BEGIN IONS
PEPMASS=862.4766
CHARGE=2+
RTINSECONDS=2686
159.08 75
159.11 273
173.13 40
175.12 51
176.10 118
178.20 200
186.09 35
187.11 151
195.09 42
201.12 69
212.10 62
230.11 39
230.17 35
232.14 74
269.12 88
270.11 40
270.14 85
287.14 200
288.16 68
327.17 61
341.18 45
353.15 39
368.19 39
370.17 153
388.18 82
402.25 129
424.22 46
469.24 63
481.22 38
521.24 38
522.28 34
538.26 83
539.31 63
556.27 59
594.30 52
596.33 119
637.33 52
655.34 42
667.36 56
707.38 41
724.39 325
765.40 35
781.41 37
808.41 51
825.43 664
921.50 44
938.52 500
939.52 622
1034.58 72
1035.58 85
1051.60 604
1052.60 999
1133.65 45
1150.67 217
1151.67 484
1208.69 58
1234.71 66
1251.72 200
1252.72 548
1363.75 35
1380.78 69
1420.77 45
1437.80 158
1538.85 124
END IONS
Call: SVTGQTVLITGAGHGIGR (0.99)
Modifications: none
Formula: C73H126N24O24
Calculated mass: 1722.9377 Da
Precursor error: +0.6 ppm
Explained intensity: 50%
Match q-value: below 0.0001
Protein: 17-beta-hydroxysteroid dehydrogenase 13 (Hsd17b13, Q8VCR2)
Location: 33-50
Species: Mus musculus
Neutral mass: 1722.939 Da
Residues whose order the peaks leave open: S1-V2, G4-Q5, G15-I16
Ion assignments:
175.12,y1
232.14,y2
402.25,y4
539.31,y5
596.33,y6
667.36,y7
724.39,y8
825.43,y9
938.52,y10
1051.60,y11
1150.67,y12
1251.72,y13
187.11,b2
288.16,b3
522.28,y5-NH3
808.41,y9-NH3
1133.65,y12-NH3
270.14,b3-H2O
327.17,b4-H2O
556.27,b6-H2O
655.34,b7-H2O
159.11,a2
159.08,int(TG)
173.13,int(VT-CO)
186.09,int(GQ)
195.09,int(GH)
201.12,int(VT)
212.10,int(QT-H2O)
230.11,int(QT)
269.12,int(TGQ-H2O)
287.14,int(TGQ)
388.18,int(TGQT)

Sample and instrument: Species sampled: Mus musculus. Sample details: run type: fraction series; material: liver; genotype: Hlcs floxed; time: 24 h fasted; tmt mix: eGFP-injected control and iCre-injected Hlcs liver knockout; fraction: 22. Digest: trypsin. The measurements used Orbitrap Fusion Lumos as the mass spectrometer and HCD for fragmentation.